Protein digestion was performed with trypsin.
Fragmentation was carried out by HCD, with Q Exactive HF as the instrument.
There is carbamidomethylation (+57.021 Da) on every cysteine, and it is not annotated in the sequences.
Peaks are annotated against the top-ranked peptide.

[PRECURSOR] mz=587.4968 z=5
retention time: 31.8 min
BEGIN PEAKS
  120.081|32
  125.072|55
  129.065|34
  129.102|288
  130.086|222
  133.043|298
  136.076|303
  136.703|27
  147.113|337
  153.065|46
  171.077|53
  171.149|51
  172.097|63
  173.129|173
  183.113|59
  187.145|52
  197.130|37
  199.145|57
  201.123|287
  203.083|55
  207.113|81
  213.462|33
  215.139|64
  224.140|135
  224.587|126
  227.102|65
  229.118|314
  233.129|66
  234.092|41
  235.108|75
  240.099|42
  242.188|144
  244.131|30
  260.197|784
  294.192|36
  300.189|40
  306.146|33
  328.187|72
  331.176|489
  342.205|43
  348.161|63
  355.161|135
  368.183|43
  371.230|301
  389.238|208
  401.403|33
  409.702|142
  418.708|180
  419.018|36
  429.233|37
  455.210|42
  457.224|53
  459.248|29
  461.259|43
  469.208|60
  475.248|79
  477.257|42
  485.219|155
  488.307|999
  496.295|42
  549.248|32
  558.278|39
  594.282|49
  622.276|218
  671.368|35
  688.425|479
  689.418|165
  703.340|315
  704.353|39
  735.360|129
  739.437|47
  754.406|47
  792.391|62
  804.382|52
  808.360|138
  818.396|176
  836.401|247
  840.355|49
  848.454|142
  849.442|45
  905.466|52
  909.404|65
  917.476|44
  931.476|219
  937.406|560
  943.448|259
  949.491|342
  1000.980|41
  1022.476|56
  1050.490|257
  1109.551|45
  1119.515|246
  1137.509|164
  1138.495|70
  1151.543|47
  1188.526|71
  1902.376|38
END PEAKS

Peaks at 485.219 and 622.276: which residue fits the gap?
The gap equals 137.057 and corresponds to histidine (H), which has a residue mass of 137.059.

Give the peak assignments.
147.113 is y1 | 260.197 is y2 | 389.238 is y3 | 488.307 is y4 | 294.192 is y5(2+) | 688.425 is y6 | 848.454 is y7 | 348.161 is b3 | 485.219 is b4 | 622.276 is b5 | 735.360 is b6 | 368.183 is b6(2+) | 836.401 is b7 | 418.708 is b7(2+) | 949.491 is b8 | 475.248 is b8(2+) | 943.448 is b15(2+) | 129.102 is y1-H2O | 130.086 is y1-NH3 | 242.188 is y2-H2O | 371.230 is y3-H2O | 917.476 is y8-H2O | 171.077 is b2-CH4SO | 558.278 is b5-CH4SO | 818.396 is b7-H2O | 409.702 is b7-H2O(2+) | 931.476 is b8-H2O | 457.224 is a4 | 594.282 is a5 | 171.149 is internal VV-CO | 173.129 is internal SL-CO | 183.113 is internal SL-H2O | 187.145 is internal LT-CO | 197.130 is internal LT-H2O | 199.145 is internal VV | 201.123 is internal SL | 215.139 is internal LT | 229.118 is internal VE | 300.189 is internal TVV | 328.187 is internal VVE | 342.205 is internal VEL | 429.233 is internal TVVE | 808.360 is internal PYFRDE | 120.081 is imm(F) | 133.043 is imm(C(cam)) | 136.076 is imm(Y)

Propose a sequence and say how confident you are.
M[Oxidation]SLHHLTIPYFRDEELSCTVVELK 98%

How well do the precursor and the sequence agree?
Referenced to the computed m/z of 587.4965, the error is +0.4 ppm.

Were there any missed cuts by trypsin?
1 found, after R12.